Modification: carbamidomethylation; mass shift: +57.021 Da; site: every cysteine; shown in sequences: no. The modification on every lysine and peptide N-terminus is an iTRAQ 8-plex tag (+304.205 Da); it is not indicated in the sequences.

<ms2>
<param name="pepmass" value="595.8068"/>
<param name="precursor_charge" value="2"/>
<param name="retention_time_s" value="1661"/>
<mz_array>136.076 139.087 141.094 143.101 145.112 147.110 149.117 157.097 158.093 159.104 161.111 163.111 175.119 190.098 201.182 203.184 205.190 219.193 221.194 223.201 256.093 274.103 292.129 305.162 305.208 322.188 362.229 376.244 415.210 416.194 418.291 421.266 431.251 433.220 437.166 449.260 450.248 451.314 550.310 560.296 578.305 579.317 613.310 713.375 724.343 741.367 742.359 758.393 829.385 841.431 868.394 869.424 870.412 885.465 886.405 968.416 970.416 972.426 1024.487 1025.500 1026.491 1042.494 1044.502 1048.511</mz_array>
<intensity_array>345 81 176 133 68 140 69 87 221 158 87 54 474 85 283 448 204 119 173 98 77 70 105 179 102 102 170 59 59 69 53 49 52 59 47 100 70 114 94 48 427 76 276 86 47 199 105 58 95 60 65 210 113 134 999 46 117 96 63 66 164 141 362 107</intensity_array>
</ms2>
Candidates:
1. GSEYQFR - 99%
Mods: only the fixed ones | Molecular formula: C46[13C]7H79N14[15N]O16 | Calculated monoisotopic mass: 1189.6034 Da | Matched intensity: 37% | Cleavages seen: 6 of 6 | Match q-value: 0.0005 | Observed mass: 1189.599 Da | Specificity: one end was not made by the enzyme | Order not shown by the fragments: none
Fragment annotation: 175.119 = y1; 322.188 = y2; 450.248 = y3; 613.310 = y4; 742.359 = y5; 829.385 = y6; 362.229 = b1; 449.260 = b2; 578.305 = b3; 741.367 = b4; 869.424 = b5; 158.093 = y1-NH3; 305.162 = y2-NH3; 433.220 = y3-NH3; 724.343 = y5-H2O; 431.251 = b2-H2O; 560.296 = b3-H2O; 421.266 = a2; 550.310 = a3; 713.375 = a4; 841.431 = a5; 136.076 = imm. Y

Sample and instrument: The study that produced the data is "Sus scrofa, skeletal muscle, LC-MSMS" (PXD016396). The sample analysed here came from Sus scrofa domesticus. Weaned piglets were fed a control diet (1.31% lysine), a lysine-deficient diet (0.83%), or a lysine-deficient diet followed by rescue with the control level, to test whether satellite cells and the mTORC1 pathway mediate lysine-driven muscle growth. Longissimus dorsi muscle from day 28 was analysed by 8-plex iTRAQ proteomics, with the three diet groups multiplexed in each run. The sample: run type: fraction series; strain: Duroc x Landrace x Large White crossbred; material: longissimus dorsi skeletal muscle; multiplexed diets: control (1.31% lysine), lysine deficiency (0.83% lysine), lysine rescue, pooled reference; fraction: 10. Enzyme used for proteolysis: trypsin. Precursors were fragmented using HCD; instrument: Orbitrap Fusion.